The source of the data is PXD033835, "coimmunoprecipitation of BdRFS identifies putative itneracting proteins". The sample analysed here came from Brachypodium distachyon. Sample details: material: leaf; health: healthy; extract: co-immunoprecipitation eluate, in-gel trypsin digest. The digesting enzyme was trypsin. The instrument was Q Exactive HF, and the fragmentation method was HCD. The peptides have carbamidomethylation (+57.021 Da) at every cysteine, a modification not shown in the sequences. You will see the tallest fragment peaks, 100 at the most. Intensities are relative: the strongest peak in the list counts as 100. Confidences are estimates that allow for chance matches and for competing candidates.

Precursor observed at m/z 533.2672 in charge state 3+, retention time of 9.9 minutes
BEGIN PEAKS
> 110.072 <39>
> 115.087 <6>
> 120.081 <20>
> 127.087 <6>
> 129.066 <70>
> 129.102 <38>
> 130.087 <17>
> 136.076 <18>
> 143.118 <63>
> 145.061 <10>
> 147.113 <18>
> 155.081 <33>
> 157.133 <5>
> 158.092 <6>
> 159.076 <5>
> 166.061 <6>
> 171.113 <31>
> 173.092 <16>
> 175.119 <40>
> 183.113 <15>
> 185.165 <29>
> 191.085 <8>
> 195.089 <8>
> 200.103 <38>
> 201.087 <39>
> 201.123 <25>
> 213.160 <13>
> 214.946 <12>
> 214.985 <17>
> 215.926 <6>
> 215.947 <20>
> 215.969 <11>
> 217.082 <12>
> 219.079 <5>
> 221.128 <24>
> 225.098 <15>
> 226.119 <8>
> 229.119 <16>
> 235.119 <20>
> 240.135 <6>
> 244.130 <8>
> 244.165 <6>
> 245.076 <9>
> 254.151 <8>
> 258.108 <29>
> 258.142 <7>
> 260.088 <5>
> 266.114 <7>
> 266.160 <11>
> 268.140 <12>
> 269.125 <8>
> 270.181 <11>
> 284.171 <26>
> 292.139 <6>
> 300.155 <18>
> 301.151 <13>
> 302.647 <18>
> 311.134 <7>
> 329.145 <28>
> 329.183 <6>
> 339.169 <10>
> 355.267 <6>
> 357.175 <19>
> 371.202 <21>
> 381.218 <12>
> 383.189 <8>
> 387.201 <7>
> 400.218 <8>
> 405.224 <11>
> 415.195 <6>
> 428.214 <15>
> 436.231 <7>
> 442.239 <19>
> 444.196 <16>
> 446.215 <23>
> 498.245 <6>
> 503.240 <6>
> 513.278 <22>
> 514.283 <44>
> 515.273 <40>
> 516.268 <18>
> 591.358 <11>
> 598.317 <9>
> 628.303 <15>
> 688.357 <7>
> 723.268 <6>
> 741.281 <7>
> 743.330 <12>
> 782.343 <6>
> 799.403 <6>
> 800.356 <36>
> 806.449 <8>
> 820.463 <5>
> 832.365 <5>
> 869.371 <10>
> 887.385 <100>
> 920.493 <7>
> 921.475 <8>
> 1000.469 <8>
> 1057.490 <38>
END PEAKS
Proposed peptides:
  AGAEVIGISGDDAASHK 99%
Elemental formula: C66H108N20O26
Calculated monoisotopic mass: 1596.7744 Da
Backbone bonds with an ion: 15 of 16
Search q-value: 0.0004
Species: Brachypodium distachyon
Order taken from the database: A1-G2
Peak assignments:
110.072: imm H
129.066: b2
129.102: y1-H2O
130.087: y1-NH3
147.113: y1
200.103: b3
240.135: int(GIS-H2O)
258.108: int(GAE)
258.142: int(GIS)
260.088: int(SGD)
266.160: y2-H2O
270.181: int(VIG)
284.171: y2
300.155: int(AEV)
301.151: a4
311.134: b4-H2O
329.145: b4
357.175: int(GAEV)
371.202: y3
400.218: a5
428.214: b5
442.239: y4
444.196: y9++
513.278: y5
598.317: b7
628.303: y6
743.330: y7
782.343: y8-H2O
800.356: y8
869.371: y9-H2O
887.385: y9
1000.469: y10
1057.490: y11